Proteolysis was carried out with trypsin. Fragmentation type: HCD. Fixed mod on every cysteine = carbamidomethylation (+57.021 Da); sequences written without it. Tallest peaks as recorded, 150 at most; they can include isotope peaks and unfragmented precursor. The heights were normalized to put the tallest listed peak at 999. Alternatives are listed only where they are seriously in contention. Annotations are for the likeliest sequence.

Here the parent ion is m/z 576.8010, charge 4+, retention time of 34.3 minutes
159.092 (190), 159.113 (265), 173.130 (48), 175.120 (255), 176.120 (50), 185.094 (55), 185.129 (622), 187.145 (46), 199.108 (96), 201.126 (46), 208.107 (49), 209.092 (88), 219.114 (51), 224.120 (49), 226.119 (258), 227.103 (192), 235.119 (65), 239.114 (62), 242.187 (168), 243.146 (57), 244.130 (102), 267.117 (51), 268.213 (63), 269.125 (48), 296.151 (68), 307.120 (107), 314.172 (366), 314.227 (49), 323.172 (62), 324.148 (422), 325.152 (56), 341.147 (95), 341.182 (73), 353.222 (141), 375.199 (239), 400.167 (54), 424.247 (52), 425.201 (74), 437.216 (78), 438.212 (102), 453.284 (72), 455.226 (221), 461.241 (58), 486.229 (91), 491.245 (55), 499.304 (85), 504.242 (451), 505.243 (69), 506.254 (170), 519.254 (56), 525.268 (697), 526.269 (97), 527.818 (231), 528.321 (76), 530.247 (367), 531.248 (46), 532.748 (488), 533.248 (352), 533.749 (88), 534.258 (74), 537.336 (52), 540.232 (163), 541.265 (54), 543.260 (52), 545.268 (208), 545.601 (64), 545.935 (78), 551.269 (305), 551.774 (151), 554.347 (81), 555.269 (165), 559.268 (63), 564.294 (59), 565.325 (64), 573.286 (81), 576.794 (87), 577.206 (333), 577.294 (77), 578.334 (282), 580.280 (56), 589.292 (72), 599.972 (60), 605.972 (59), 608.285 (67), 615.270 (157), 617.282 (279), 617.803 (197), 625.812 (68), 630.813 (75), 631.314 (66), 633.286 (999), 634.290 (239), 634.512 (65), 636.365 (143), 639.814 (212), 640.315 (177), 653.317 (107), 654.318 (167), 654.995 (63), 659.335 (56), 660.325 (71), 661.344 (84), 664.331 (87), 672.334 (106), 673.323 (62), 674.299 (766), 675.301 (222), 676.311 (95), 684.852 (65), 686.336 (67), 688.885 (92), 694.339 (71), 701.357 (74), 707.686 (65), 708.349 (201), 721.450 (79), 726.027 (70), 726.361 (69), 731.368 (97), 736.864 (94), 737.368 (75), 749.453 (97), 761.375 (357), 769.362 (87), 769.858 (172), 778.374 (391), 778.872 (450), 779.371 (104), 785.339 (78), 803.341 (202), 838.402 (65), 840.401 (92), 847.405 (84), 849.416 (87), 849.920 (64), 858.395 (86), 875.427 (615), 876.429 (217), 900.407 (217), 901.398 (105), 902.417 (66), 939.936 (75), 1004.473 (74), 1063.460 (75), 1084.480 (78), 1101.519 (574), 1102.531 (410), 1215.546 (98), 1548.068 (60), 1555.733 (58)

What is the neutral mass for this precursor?
Neutral mass = 4 × (m/z − 1.00728) = 2303.175 Da.

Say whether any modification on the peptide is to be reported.
Nope.

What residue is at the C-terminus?
R = arginine.

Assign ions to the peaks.
159.092 → imm(W)
175.120 → y1
185.129 → b2
341.147 → NPE internal
341.182 → PDK internal
375.199 → y3
438.212 → y7^2+
455.226 → PDKN internal
486.229 → y4-H2O
499.304 → ALKW internal
504.242 → y4
505.243 → y4 iso1
519.254 → y13^3+
551.269 → y9^2+
551.774 → y9^2+ iso1
565.325 → LKWH internal
608.285 → y10^2+
615.270 → y5-H2O
633.286 → y5
634.290 → y5 iso1
672.334 → y11^2+
721.450 → a6
749.453 → b6
761.375 → y6
769.362 → y13-H2O^2+
769.858 → y13-NH3^2+
778.374 → y13^2+
778.872 → y13^2+ iso1
779.371 → y13^2+ iso2
858.395 → y7-NH3
875.427 → y7
876.429 → y7 iso1
939.936 → y15^2+
1004.473 → y8
1084.480 → y9-NH3
1101.519 → y9
1102.531 → y9 iso1
1215.546 → y10
1555.733 → y13

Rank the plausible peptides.
  LALKWHPDKNPENKEEAER (confidence 99%)

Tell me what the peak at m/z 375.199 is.
It is y3 at m/z 375.199: the last 3 residues (AER), charge 1+.

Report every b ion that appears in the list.
b2 and b6.